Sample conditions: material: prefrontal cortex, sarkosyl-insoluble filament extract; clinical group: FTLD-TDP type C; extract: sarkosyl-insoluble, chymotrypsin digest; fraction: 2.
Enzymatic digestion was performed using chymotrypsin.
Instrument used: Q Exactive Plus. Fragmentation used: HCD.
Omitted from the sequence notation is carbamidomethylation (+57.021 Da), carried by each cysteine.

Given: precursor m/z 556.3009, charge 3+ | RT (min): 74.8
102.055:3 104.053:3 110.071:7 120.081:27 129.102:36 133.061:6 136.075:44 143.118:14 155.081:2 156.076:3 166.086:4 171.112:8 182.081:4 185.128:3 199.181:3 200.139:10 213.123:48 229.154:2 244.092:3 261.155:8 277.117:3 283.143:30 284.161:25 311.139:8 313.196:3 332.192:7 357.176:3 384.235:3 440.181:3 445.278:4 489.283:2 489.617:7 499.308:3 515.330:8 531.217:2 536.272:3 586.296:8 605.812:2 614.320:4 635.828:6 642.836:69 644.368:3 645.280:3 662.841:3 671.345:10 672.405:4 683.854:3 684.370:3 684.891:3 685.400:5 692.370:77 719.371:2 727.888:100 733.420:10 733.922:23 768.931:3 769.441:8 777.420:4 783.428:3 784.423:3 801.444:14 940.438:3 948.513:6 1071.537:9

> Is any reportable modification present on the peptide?
Yes, modified as follows: acetylation on the N-terminus.

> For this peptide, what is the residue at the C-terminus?
Leucine or isoleucine, written L/I.

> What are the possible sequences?
(+42.01)-AVAVGRPSNEELRNL
Match probability: 0.99

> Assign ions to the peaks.
- 727.89: y13 2+
- 692.37: y12 2+
- 642.84: y11 2+
- 213.12: b2
- 284.16: b3
- 143.12: int(VA-CO)
- 1071.54: y9
- 515.33: y4
- 171.11: int(VA)
- 777.42: y14 2+
- 614.32: y10 2+
- 102.06: immonium E
- 536.27: y9 2+
- 683.85: y12-NH3 2+
- 185.13: a2
- 384.24: y3-H2O
- 313.20: int(VGR)
- 644.37: y5
- 244.09: int(NE)
- 605.81: y10-NH3 2+
- 719.37: y13-NH3 2+